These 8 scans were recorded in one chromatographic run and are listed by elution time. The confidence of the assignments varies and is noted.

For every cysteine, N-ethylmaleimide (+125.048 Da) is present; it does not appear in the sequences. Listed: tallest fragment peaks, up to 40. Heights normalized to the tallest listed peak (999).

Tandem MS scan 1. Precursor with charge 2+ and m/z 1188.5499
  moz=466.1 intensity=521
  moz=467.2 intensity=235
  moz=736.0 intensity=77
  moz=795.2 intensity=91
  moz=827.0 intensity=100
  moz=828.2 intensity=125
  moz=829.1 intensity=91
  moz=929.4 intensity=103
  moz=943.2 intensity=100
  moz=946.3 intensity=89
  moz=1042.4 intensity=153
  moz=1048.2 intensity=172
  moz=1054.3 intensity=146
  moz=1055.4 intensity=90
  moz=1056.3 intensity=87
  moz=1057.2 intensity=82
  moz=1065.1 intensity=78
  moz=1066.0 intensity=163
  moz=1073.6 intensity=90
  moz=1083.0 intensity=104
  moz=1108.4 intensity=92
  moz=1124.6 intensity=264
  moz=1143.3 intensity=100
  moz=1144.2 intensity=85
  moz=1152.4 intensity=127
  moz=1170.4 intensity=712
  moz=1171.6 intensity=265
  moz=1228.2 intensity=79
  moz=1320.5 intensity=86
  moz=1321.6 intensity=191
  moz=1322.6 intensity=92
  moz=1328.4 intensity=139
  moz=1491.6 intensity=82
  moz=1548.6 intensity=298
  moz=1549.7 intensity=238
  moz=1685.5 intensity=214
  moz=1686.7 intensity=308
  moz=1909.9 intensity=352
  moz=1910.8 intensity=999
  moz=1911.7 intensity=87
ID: VGTMTTVHGYTGDQ[+0.9840]MTLDGPHR as its M+1 isotope (likely)
Fragment annotation:
  moz=466.1 intensity=521 label=y4
  moz=467.2 intensity=235 label=?
  moz=736.0 intensity=77 label=?
  moz=795.2 intensity=91 label=y7
  moz=827.0 intensity=100 label=?
  moz=828.2 intensity=125 label=?
  moz=829.1 intensity=91 label=?
  moz=929.4 intensity=103 label=?
  moz=943.2 intensity=100 label=y17 2+
  moz=946.3 intensity=89 label=?
  moz=1042.4 intensity=153 label=?
  moz=1048.2 intensity=172 label=?
  moz=1054.3 intensity=146 label=?
  moz=1055.4 intensity=90 label=y9
  moz=1056.3 intensity=87 label=?
  moz=1057.2 intensity=82 label=?
  moz=1065.1 intensity=78 label=?
  moz=1066.0 intensity=163 label=?
  moz=1073.6 intensity=90 label=?
  moz=1083.0 intensity=104 label=?
  moz=1108.4 intensity=92 label=?
  moz=1124.6 intensity=264 label=?
  moz=1143.3 intensity=100 label=?
  moz=1144.2 intensity=85 label=?
  moz=1152.4 intensity=127 label=y10-H2O
  moz=1170.4 intensity=712 label=y10
  moz=1171.6 intensity=265 label=?
  moz=1228.2 intensity=79 label=?
  moz=1320.5 intensity=86 label=b13
  moz=1321.6 intensity=191 label=?
  moz=1322.6 intensity=92 label=?
  moz=1328.4 intensity=139 label=y12
  moz=1491.6 intensity=82 label=y13
  moz=1548.6 intensity=298 label=y14
  moz=1549.7 intensity=238 label=y14 iso1
  moz=1685.5 intensity=214 label=y15
  moz=1686.7 intensity=308 label=?
  moz=1909.9 intensity=352 label=b18
  moz=1910.8 intensity=999 label=?
  moz=1911.7 intensity=87 label=?

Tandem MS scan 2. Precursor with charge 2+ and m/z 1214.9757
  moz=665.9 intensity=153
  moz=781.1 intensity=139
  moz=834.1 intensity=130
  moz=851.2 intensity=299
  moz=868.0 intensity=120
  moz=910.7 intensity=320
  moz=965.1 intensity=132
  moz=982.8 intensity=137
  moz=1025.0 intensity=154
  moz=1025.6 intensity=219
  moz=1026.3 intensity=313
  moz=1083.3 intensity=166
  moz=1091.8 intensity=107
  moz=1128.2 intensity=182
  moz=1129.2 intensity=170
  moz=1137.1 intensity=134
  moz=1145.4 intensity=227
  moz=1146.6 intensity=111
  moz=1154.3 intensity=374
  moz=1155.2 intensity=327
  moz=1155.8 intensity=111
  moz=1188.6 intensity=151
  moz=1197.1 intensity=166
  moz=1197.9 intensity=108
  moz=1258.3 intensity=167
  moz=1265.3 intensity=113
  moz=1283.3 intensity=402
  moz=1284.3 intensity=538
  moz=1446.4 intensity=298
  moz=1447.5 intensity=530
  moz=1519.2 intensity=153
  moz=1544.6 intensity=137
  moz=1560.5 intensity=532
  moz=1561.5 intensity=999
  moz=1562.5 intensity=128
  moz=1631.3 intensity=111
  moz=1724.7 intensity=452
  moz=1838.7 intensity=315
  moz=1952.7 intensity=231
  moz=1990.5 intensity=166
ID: MDTENNYN[+0.9840]YEEDEDNLYEK (toss-up); or MDTENNYNYEEDEDNLYEK as its M+1 isotope (toss-up)
Deamidation and a 13C precursor both add about 1 Da.
Fragment annotation, taking the likeliest candidate:
  moz=665.9 intensity=153 label=?
  moz=781.1 intensity=139 label=y6 or y12 2+
  moz=834.1 intensity=130 label=?
  moz=851.2 intensity=299 label=b7-NH3
  moz=868.0 intensity=120 label=b7
  moz=910.7 intensity=320 label=y14-H2O 2+ or y7
  moz=965.1 intensity=132 label=b8-H2O
  moz=982.8 intensity=137 label=?
  moz=1025.0 intensity=154 label=?
  moz=1025.6 intensity=219 label=y8
  moz=1026.3 intensity=313 label=?
  moz=1083.3 intensity=166 label=?
  moz=1091.8 intensity=107 label=y17 2+
  moz=1128.2 intensity=182 label=b9-H2O
  moz=1129.2 intensity=170 label=?
  moz=1137.1 intensity=134 label=?
  moz=1145.4 intensity=227 label=?
  moz=1146.6 intensity=111 label=?
  moz=1154.3 intensity=374 label=y9
  moz=1155.2 intensity=327 label=y9 iso1
  moz=1155.8 intensity=111 label=?
  moz=1188.6 intensity=151 label=?
  moz=1197.1 intensity=166 label=?
  moz=1197.9 intensity=108 label=?
  moz=1258.3 intensity=167 label=b10-NH3
  moz=1265.3 intensity=113 label=y10-H2O
  moz=1283.3 intensity=402 label=y10
  moz=1284.3 intensity=538 label=?
  moz=1446.4 intensity=298 label=y11
  moz=1447.5 intensity=530 label=?
  moz=1519.2 intensity=153 label=b12
  moz=1544.6 intensity=137 label=y12-NH3
  moz=1560.5 intensity=532 label=?
  moz=1561.5 intensity=999 label=y12
  moz=1562.5 intensity=128 label=y12 iso1
  moz=1631.3 intensity=111 label=b13-NH3
  moz=1724.7 intensity=452 label=y13
  moz=1838.7 intensity=315 label=y14
  moz=1952.7 intensity=231 label=y15
  moz=1990.5 intensity=166 label=b16

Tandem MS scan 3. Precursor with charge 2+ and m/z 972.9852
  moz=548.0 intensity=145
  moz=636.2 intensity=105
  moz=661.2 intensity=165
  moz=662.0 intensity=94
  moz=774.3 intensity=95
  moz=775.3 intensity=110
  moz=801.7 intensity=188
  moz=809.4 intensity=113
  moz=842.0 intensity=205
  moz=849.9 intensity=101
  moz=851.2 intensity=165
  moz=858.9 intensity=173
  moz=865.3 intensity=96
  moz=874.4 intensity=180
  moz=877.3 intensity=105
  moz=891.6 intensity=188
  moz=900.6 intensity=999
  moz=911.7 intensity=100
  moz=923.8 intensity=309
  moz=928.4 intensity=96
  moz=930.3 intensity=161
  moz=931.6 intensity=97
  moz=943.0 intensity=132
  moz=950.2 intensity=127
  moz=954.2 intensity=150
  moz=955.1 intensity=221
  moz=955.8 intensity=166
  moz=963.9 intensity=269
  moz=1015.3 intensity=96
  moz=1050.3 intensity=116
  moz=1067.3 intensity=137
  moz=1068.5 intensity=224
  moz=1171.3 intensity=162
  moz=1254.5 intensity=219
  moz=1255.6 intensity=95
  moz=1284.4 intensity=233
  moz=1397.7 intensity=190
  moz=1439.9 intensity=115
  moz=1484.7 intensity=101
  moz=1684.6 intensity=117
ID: GSPTYGQWHGVILSAENK as its M+1 isotope (toss-up); or GSPTYGQ[+0.9840]WHGVILSAENK (long shot)
Deamidation and a 13C precursor both add about 1 Da.
Fragment annotation, taking the likeliest candidate:
  moz=548.0 intensity=145 label=y5
  moz=636.2 intensity=105 label=?
  moz=661.2 intensity=165 label=y6
  moz=662.0 intensity=94 label=y6 iso1
  moz=774.3 intensity=95 label=y7
  moz=775.3 intensity=110 label=?
  moz=801.7 intensity=188 label=?
  moz=809.4 intensity=113 label=?
  moz=842.0 intensity=205 label=?
  moz=849.9 intensity=101 label=?
  moz=851.2 intensity=165 label=?
  moz=858.9 intensity=173 label=?
  moz=865.3 intensity=96 label=?
  moz=874.4 intensity=180 label=?
  moz=877.3 intensity=105 label=b8
  moz=891.6 intensity=188 label=?
  moz=900.6 intensity=999 label=y16 2+
  moz=911.7 intensity=100 label=?
  moz=923.8 intensity=309 label=?
  moz=928.4 intensity=96 label=?
  moz=930.3 intensity=161 label=y9
  moz=931.6 intensity=97 label=?
  moz=943.0 intensity=132 label=?
  moz=950.2 intensity=127 label=?
  moz=954.2 intensity=150 label=?
  moz=955.1 intensity=221 label=?
  moz=955.8 intensity=166 label=?
  moz=963.9 intensity=269 label=?
  moz=1015.3 intensity=96 label=?
  moz=1050.3 intensity=116 label=y10-NH3
  moz=1067.3 intensity=137 label=y10
  moz=1068.5 intensity=224 label=?
  moz=1171.3 intensity=162 label=?
  moz=1254.5 intensity=219 label=?
  moz=1255.6 intensity=95 label=?
  moz=1284.4 intensity=233 label=?
  moz=1397.7 intensity=190 label=?
  moz=1439.9 intensity=115 label=?
  moz=1484.7 intensity=101 label=?
  moz=1684.6 intensity=117 label=y15-H2O

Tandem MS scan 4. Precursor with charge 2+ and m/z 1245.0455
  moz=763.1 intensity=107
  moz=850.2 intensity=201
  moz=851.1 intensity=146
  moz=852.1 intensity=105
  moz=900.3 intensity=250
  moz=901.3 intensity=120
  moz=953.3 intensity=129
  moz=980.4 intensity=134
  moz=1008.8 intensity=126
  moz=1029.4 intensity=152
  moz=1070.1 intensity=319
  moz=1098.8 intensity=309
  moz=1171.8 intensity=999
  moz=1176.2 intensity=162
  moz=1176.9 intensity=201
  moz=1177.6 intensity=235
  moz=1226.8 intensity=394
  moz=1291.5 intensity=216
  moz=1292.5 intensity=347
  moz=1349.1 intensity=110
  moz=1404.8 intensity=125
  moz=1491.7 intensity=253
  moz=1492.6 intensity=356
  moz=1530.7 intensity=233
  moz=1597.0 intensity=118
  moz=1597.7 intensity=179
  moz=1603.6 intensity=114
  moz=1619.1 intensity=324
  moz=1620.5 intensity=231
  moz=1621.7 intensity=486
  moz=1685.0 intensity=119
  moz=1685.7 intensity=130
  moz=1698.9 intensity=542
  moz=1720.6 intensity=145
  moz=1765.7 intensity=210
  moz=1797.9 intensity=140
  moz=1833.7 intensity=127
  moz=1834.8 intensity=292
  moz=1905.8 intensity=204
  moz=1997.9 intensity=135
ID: EYYQANVESLDFEHAAEESEK as its M+1 isotope (very likely); or EYYQAN[+0.9840]VESLDFEHAAEESEK (long shot)
Deamidation and a 13C precursor both add about 1 Da.
Fragment annotation, taking the likeliest candidate:
  moz=763.1 intensity=107 label=y7
  moz=850.2 intensity=201 label=b7-H2O
  moz=851.1 intensity=146 label=?
  moz=852.1 intensity=105 label=?
  moz=900.3 intensity=250 label=y8
  moz=901.3 intensity=120 label=y8 iso1
  moz=953.3 intensity=129 label=y17 2+
  moz=980.4 intensity=134 label=b8-NH3
  moz=1008.8 intensity=126 label=?
  moz=1029.4 intensity=152 label=y9
  moz=1070.1 intensity=319 label=?
  moz=1098.8 intensity=309 label=y19 2+
  moz=1171.8 intensity=999 label=b20 2+
  moz=1176.2 intensity=162 label=y10
  moz=1176.9 intensity=201 label=?
  moz=1177.6 intensity=235 label=?
  moz=1226.8 intensity=394 label=?
  moz=1291.5 intensity=216 label=y11
  moz=1292.5 intensity=347 label=?
  moz=1349.1 intensity=110 label=?
  moz=1404.8 intensity=125 label=y12
  moz=1491.7 intensity=253 label=y13
  moz=1492.6 intensity=356 label=?
  moz=1530.7 intensity=233 label=?
  moz=1597.0 intensity=118 label=?
  moz=1597.7 intensity=179 label=?
  moz=1603.6 intensity=114 label=y14-NH3
  moz=1619.1 intensity=324 label=?
  moz=1620.5 intensity=231 label=y14
  moz=1621.7 intensity=486 label=?
  moz=1685.0 intensity=119 label=?
  moz=1685.7 intensity=130 label=?
  moz=1698.9 intensity=542 label=?
  moz=1720.6 intensity=145 label=?
  moz=1765.7 intensity=210 label=?
  moz=1797.9 intensity=140 label=?
  moz=1833.7 intensity=127 label=y16
  moz=1834.8 intensity=292 label=?
  moz=1905.8 intensity=204 label=?
  moz=1997.9 intensity=135 label=?

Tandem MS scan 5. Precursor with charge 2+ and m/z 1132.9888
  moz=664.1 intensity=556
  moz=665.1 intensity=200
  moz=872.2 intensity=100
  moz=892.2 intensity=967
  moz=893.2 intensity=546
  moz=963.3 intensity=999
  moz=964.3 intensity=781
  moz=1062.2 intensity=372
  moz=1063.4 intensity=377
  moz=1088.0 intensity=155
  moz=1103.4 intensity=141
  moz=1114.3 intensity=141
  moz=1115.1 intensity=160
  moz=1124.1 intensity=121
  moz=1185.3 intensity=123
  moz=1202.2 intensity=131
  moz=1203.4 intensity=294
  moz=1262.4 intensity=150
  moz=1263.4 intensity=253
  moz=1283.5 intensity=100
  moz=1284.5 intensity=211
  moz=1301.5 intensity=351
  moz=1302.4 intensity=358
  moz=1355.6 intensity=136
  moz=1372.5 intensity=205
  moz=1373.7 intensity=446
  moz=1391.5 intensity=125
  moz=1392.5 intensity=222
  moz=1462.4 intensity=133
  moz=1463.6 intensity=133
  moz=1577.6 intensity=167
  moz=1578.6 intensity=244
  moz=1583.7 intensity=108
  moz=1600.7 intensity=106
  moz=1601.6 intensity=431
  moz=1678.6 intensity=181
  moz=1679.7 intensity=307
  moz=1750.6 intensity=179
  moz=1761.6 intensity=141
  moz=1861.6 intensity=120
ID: AAGEDAATDAEEAVACPYAEGK as its M+1 isotope (very likely)
Fragment annotation:
  moz=664.1 intensity=556 label=y6
  moz=665.1 intensity=200 label=y6 iso1
  moz=872.2 intensity=100 label=?
  moz=892.2 intensity=967 label=y7
  moz=893.2 intensity=546 label=y7 iso1
  moz=963.3 intensity=999 label=y8
  moz=964.3 intensity=781 label=y8 iso1
  moz=1062.2 intensity=372 label=y9
  moz=1063.4 intensity=377 label=?
  moz=1088.0 intensity=155 label=y21-H2O 2+
  moz=1103.4 intensity=141 label=?
  moz=1114.3 intensity=141 label=?
  moz=1115.1 intensity=160 label=?
  moz=1124.1 intensity=121 label=p-NH3 2+
  moz=1185.3 intensity=123 label=?
  moz=1202.2 intensity=131 label=b13
  moz=1203.4 intensity=294 label=?
  moz=1262.4 intensity=150 label=y11
  moz=1263.4 intensity=253 label=?
  moz=1283.5 intensity=100 label=b14-H2O
  moz=1284.5 intensity=211 label=?
  moz=1301.5 intensity=351 label=b14
  moz=1302.4 intensity=358 label=b14 iso1
  moz=1355.6 intensity=136 label=?
  moz=1372.5 intensity=205 label=b15
  moz=1373.7 intensity=446 label=?
  moz=1391.5 intensity=125 label=y12
  moz=1392.5 intensity=222 label=?
  moz=1462.4 intensity=133 label=y13
  moz=1463.6 intensity=133 label=?
  moz=1577.6 intensity=167 label=y14
  moz=1578.6 intensity=244 label=?
  moz=1583.7 intensity=108 label=?
  moz=1600.7 intensity=106 label=?
  moz=1601.6 intensity=431 label=?
  moz=1678.6 intensity=181 label=y15
  moz=1679.7 intensity=307 label=?
  moz=1750.6 intensity=179 label=?
  moz=1761.6 intensity=141 label=?
  moz=1861.6 intensity=120 label=?

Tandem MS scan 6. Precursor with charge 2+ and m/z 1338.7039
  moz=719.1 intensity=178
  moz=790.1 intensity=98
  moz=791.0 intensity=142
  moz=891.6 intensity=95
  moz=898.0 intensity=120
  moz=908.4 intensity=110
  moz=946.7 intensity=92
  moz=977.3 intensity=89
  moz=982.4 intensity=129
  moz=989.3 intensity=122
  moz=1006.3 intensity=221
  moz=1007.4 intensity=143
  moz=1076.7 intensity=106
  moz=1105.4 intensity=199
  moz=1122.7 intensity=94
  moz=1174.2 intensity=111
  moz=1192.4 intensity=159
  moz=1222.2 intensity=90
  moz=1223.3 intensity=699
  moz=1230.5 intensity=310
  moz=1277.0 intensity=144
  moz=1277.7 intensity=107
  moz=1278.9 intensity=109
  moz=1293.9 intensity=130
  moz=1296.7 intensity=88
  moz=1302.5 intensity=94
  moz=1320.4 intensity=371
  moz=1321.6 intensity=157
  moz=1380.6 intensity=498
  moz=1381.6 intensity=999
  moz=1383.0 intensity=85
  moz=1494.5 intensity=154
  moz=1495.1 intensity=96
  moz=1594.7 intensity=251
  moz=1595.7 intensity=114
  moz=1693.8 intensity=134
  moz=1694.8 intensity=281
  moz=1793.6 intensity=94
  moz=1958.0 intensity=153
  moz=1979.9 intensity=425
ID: GPQVTVDGEVVTLPVATGHVSVTAEGR as its M+1 isotope (toss-up)
Fragment annotation:
  moz=719.1 intensity=178 label=?
  moz=790.1 intensity=98 label=?
  moz=791.0 intensity=142 label=?
  moz=891.6 intensity=95 label=?
  moz=898.0 intensity=120 label=?
  moz=908.4 intensity=110 label=?
  moz=946.7 intensity=92 label=?
  moz=977.3 intensity=89 label=?
  moz=982.4 intensity=129 label=b10
  moz=989.3 intensity=122 label=?
  moz=1006.3 intensity=221 label=?
  moz=1007.4 intensity=143 label=?
  moz=1076.7 intensity=106 label=?
  moz=1105.4 intensity=199 label=?
  moz=1122.7 intensity=94 label=b23 2+
  moz=1174.2 intensity=111 label=?
  moz=1192.4 intensity=159 label=?
  moz=1222.2 intensity=90 label=?
  moz=1223.3 intensity=699 label=?
  moz=1230.5 intensity=310 label=?
  moz=1277.0 intensity=144 label=?
  moz=1277.7 intensity=107 label=?
  moz=1278.9 intensity=109 label=?
  moz=1293.9 intensity=130 label=?
  moz=1296.7 intensity=88 label=?
  moz=1302.5 intensity=94 label=?
  moz=1320.4 intensity=371 label=?
  moz=1321.6 intensity=157 label=?
  moz=1380.6 intensity=498 label=y14
  moz=1381.6 intensity=999 label=?
  moz=1383.0 intensity=85 label=?
  moz=1494.5 intensity=154 label=?
  moz=1495.1 intensity=96 label=?
  moz=1594.7 intensity=251 label=y16
  moz=1595.7 intensity=114 label=y16 iso1
  moz=1693.8 intensity=134 label=y17
  moz=1694.8 intensity=281 label=?
  moz=1793.6 intensity=94 label=?
  moz=1958.0 intensity=153 label=?
  moz=1979.9 intensity=425 label=?

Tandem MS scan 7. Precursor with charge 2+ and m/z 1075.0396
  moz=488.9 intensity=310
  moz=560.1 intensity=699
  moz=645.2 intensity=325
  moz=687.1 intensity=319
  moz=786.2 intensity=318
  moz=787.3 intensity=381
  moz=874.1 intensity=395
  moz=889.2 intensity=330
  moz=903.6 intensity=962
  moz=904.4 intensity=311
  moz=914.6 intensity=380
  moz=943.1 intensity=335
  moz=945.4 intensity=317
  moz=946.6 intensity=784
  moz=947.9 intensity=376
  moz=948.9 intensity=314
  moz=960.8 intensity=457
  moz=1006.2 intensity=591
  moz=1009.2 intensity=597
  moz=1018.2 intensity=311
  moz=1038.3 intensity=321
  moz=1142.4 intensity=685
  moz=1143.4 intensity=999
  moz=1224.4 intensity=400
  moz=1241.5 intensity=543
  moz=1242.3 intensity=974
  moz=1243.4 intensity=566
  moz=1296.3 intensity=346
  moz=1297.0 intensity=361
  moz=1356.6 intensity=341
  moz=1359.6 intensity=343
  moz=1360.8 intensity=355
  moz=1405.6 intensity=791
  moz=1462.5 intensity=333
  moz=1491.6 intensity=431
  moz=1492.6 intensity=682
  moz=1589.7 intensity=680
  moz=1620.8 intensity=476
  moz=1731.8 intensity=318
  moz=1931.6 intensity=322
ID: DQVWQSYVNN[+0.9840]QLIAAEAAK (toss-up); or DQVWQSYVNNQLIAAEAAK as its M+1 isotope (long shot); or DQVWQSYVN[+0.9840]NQLIAAEAAK (long shot)
Deamidation and a 13C precursor both add about 1 Da.
Fragment annotation, taking the likeliest candidate:
  moz=488.9 intensity=310 label=y5
  moz=560.1 intensity=699 label=y6
  moz=645.2 intensity=325 label=?
  moz=687.1 intensity=319 label=?
  moz=786.2 intensity=318 label=y8
  moz=787.3 intensity=381 label=?
  moz=874.1 intensity=395 label=?
  moz=889.2 intensity=330 label=b7-H2O
  moz=903.6 intensity=962 label=?
  moz=904.4 intensity=311 label=?
  moz=914.6 intensity=380 label=y9
  moz=943.1 intensity=335 label=?
  moz=945.4 intensity=317 label=?
  moz=946.6 intensity=784 label=?
  moz=947.9 intensity=376 label=?
  moz=948.9 intensity=314 label=?
  moz=960.8 intensity=457 label=?
  moz=1006.2 intensity=591 label=b8
  moz=1009.2 intensity=597 label=?
  moz=1018.2 intensity=311 label=?
  moz=1038.3 intensity=321 label=?
  moz=1142.4 intensity=685 label=?
  moz=1143.4 intensity=999 label=y11
  moz=1224.4 intensity=400 label=?
  moz=1241.5 intensity=543 label=?
  moz=1242.3 intensity=974 label=y12
  moz=1243.4 intensity=566 label=y12 iso1
  moz=1296.3 intensity=346 label=?
  moz=1297.0 intensity=361 label=?
  moz=1356.6 intensity=341 label=?
  moz=1359.6 intensity=343 label=?
  moz=1360.8 intensity=355 label=?
  moz=1405.6 intensity=791 label=y13
  moz=1462.5 intensity=333 label=?
  moz=1491.6 intensity=431 label=?
  moz=1492.6 intensity=682 label=y14
  moz=1589.7 intensity=680 label=b13
  moz=1620.8 intensity=476 label=y15
  moz=1731.8 intensity=318 label=b15
  moz=1931.6 intensity=322 label=?

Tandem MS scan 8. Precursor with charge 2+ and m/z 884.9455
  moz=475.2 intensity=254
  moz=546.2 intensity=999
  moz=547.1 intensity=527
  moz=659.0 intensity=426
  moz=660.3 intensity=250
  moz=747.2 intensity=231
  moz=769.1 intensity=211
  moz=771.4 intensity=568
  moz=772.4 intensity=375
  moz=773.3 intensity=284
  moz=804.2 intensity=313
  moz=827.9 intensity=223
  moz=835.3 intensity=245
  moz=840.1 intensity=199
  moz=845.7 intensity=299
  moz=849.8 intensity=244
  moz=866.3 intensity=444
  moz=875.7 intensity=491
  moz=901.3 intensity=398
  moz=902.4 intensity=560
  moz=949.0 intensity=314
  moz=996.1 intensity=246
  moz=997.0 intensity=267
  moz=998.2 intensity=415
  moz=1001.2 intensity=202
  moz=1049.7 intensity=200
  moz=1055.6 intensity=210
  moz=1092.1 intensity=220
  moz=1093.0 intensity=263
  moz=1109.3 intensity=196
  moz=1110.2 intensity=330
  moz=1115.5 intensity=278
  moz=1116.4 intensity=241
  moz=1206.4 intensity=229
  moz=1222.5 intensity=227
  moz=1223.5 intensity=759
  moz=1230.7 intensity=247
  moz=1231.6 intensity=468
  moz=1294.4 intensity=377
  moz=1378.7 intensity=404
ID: INYFDDVELIAEQAK as its M+1 isotope (near certain)
Fragment annotation:
  moz=475.2 intensity=254 label=y4
  moz=546.2 intensity=999 label=y5
  moz=547.1 intensity=527 label=?
  moz=659.0 intensity=426 label=y6
  moz=660.3 intensity=250 label=?
  moz=747.2 intensity=231 label=?
  moz=769.1 intensity=211 label=?
  moz=771.4 intensity=568 label=y13 2+
  moz=772.4 intensity=375 label=?
  moz=773.3 intensity=284 label=?
  moz=804.2 intensity=313 label=?
  moz=827.9 intensity=223 label=y14 2+
  moz=835.3 intensity=245 label=?
  moz=840.1 intensity=199 label=?
  moz=845.7 intensity=299 label=?
  moz=849.8 intensity=244 label=?
  moz=866.3 intensity=444 label=?
  moz=875.7 intensity=491 label=p-H2O 2+
  moz=901.3 intensity=398 label=y8
  moz=902.4 intensity=560 label=?
  moz=949.0 intensity=314 label=?
  moz=996.1 intensity=246 label=b8
  moz=997.0 intensity=267 label=?
  moz=998.2 intensity=415 label=?
  moz=1001.2 intensity=202 label=?
  moz=1049.7 intensity=200 label=?
  moz=1055.6 intensity=210 label=?
  moz=1092.1 intensity=220 label=?
  moz=1093.0 intensity=263 label=?
  moz=1109.3 intensity=196 label=b9
  moz=1110.2 intensity=330 label=?
  moz=1115.5 intensity=278 label=y10
  moz=1116.4 intensity=241 label=y10 iso1
  moz=1206.4 intensity=229 label=?
  moz=1222.5 intensity=227 label=b10
  moz=1223.5 intensity=759 label=?
  moz=1230.7 intensity=247 label=y11
  moz=1231.6 intensity=468 label=?
  moz=1294.4 intensity=377 label=?
  moz=1378.7 intensity=404 label=?

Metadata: Protein cleavage by trypsin. Spectra from Orbitrap Fusion Lumos, fragmentation method CID. MS2 resolution: low (0.5 m/z tolerance).